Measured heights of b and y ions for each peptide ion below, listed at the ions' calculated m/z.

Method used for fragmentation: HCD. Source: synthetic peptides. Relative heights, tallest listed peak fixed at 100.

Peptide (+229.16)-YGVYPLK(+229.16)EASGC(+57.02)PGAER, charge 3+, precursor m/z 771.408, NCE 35
175.119 86 y(1)
304.162 7 y(2)
375.199 4 y(3)
393.234 40 b(1)
432.220 6 y(4)
450.255 66 b(2)
529.273 42 y(5)
549.323 100 b(3)
640.394 28 b(7)^2+
689.304 6 y(6)
695.851 10 y(11)^2+
704.916 33 b(8)^2+
712.387 80 b(4)
740.434 16 b(9)^2+
746.325 18 y(7)
783.950 8 b(10)^2+
800.919 63 y(13)^2+
809.440 5 b(5)
812.461 13 b(11)^2+
833.357 28 y(8)
882.451 26 y(14)^2+
892.476 28 b(12)^2+
904.394 52 y(9)
922.524 10 b(6)
960.496 25 y(16)^2+
969.513 8 b(14)^2+
1005.032 5 b(15)^2+
1033.437 39 y(10)
1069.553 15 b(16)^2+
1390.695 12 y(11)
1503.779 6 y(12)
1600.831 32 y(13)
1763.895 16 y(14)

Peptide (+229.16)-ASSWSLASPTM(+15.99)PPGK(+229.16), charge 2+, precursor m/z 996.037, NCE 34
301.207 11 b(1)
376.276 9 y(1)
388.239 9 b(2)
433.297 7 y(2)
475.271 15 b(3)
530.350 15 y(3)
627.403 100 y(4)
661.351 12 b(4)
748.383 20 b(5)
774.438 3 y(5)
861.467 17 b(6)
932.504 26 b(7)
972.539 10 y(7)
1019.536 23 b(8)
1059.571 4 y(8)
1130.608 2 y(9)
1217.636 5 b(10)
1364.672 2 b(11)

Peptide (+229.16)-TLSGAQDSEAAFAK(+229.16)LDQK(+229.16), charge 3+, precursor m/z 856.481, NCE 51
331.218 100 b(1)
376.276 25 y(1)
504.334 29 y(2)
531.334 29 b(3)
588.355 46 b(4)
619.361 6 y(3)
659.393 23 b(5)
732.445 5 y(4)
787.451 7 b(6)
902.478 15 b(7)
989.510 3 b(8)
1118.553 4 b(9)
1189.590 3 b(10)

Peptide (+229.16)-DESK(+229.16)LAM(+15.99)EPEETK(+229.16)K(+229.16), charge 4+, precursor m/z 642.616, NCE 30
345.197 15 b(1)
367.270 5 y(2)^2+
376.276 12 y(1)
397.245 1 y(6)^3+
417.794 21 y(3)^2+
459.768 13 b(4)^2+
474.240 8 b(2)
482.316 23 y(4)^2+
516.310 20 b(5)^2+
546.837 2 y(5)^2+
551.829 27 b(6)^2+
595.363 100 y(6)^2+
625.347 19 b(7)^2+
659.885 8 y(7)^2+
689.868 36 b(8)^2+
698.741 8 y(12)^3+
731.396 3 b(13)^3+
733.402 7 y(8)^2+
741.755 7 y(13)^3+
768.921 5 y(9)^2+
802.916 5 b(10)^2+
825.463 3 y(10)^2+
867.437 3 b(11)^2+
1096.590 6 b(13)^2+

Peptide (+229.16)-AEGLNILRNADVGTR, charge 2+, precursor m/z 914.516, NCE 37
175.119 22 y(1)
301.207 9 b(1)
333.188 3 y(3)
430.250 8 b(2)
432.257 100 y(4)
487.271 3 b(3)
547.283 2 y(5)
548.837 3 b(8)^2+
600.355 4 b(4)
618.321 2 y(6)
698.891 17 b(11)^2+
699.894 20 y(13)^2+
714.398 9 b(5)
732.363 4 y(7)
827.482 12 b(6)
888.465 2 y(8)
940.567 5 b(7)
1396.775 28 b(11)

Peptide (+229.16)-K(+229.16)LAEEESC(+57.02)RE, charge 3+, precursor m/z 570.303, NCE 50
148.060 17 y(1)
294.218 79 b(1)^2+
304.162 19 y(2)
350.760 51 b(2)^2+
386.278 58 b(3)^2+
405.158 12 y(6)^2+
450.800 100 b(4)^2+
464.192 11 y(3)
515.321 79 b(5)^2+
551.224 63 y(4)
579.842 33 b(6)^2+
587.428 23 b(1)
623.358 8 b(7)^2+
680.267 42 y(5)
700.512 5 b(2)
703.374 6 b(8)^2+
809.309 25 y(6)
900.592 3 b(4)
938.352 5 y(7)
1009.389 9 y(8)
1122.473 6 y(9)

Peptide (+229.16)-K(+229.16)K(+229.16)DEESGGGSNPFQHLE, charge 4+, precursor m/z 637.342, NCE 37
148.060 6 y(1)
261.145 8 y(2)
294.218 2 b(1)^2+
315.567 1 b(2)^3+
353.909 21 b(3)^3+
385.695 5 y(6)^2+
396.923 4 b(4)^3+
398.203 23 y(3)
439.938 7 b(5)^3+
468.948 5 b(6)^3+
487.955 7 b(7)^3+
506.963 12 b(8)^3+
525.970 21 b(9)^3+
530.360 18 b(3)^2+
554.980 24 b(10)^3+
587.428 2 b(1)
592.995 100 b(11)^3+
594.881 4 b(4)^2+
625.346 4 b(12)^3+
659.403 7 b(5)^2+
673.330 4 y(5)
702.919 4 b(6)^2+
717.055 1 b(14)^3+
731.429 3 b(7)^2+
759.940 6 b(8)^2+
770.383 6 y(6)
788.451 13 b(9)^2+
831.967 14 b(10)^2+
888.988 55 b(11)^2+
937.515 1 b(12)^2+
1011.049 2 b(13)^2+

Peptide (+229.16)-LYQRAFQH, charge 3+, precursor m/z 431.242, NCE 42
156.077 100 y(1)
284.135 1 y(2)
343.254 51 b(1)
395.742 38 b(4)^2+
431.204 6 y(3)
431.261 8 b(5)^2+
502.241 3 y(4)
504.795 6 b(6)^2+
506.318 26 b(2)
568.824 1 b(7)^2+
634.376 12 b(3)

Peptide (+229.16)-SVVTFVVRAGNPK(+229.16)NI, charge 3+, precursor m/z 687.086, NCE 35
559.350 50 b(8)^2+
700.456 100 y(4)
763.455 50 b(5)
942.557 50 y(7)

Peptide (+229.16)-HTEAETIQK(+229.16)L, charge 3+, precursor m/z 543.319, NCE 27
132.102 1 y(1)
299.163 9 b(3)^2+
309.213 14 y(3)^2+
334.682 15 b(4)^2+
365.755 9 y(4)^2+
367.229 3 b(1)
399.203 38 b(5)^2+
416.279 2 y(5)^2+
449.727 93 b(6)^2+
489.360 63 y(2)
506.269 11 b(7)^2+
570.298 9 b(8)^2+
597.319 10 b(3)
617.418 100 y(3)
668.357 7 b(4)
730.502 17 y(4)
748.927 4 b(9)^2+
797.399 20 b(5)
831.550 7 y(5)
898.447 31 b(6)
1011.531 9 b(7)

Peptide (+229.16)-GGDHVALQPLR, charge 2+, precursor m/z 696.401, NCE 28
175.119 25 y(1)
287.192 4 b(1)
344.213 3 b(2)
348.187 5 b(5)^2+
383.706 8 b(6)^2+
385.256 17 y(3)
440.248 6 b(7)^2+
459.240 100 b(3)
504.277 12 b(8)^2+
513.314 7 y(4)
596.299 14 b(4)
609.346 2 b(10)^2+
626.398 4 y(5)
695.367 16 b(5)
766.405 10 b(6)
796.504 8 y(7)
879.489 13 b(7)
933.563 65 y(8)
1007.547 19 b(8)
1105.611 3 y(10)

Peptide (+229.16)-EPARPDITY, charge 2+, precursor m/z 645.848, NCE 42
182.081 15 y(1)
283.129 13 y(2)
342.206 14 b(4)^2+
359.213 100 b(1)
390.732 3 b(5)^2+
448.245 95 b(6)^2+
456.266 23 b(2)
504.787 3 b(7)^2+
527.303 34 b(3)
555.311 3 b(8)^2+
608.293 8 y(5)
683.404 2 b(4)
764.394 3 y(6)
780.457 1 b(5)
895.484 5 b(6)
932.484 40 y(8)

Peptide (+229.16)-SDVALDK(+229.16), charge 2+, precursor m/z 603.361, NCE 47
317.202 16 b(1)
376.276 77 y(1)
432.229 100 b(2)
491.303 15 y(2)
531.298 30 b(3)
602.335 35 b(4)
604.387 9 y(3)
675.424 12 y(4)
715.419 7 b(5)
774.492 5 y(5)
830.446 14 b(6)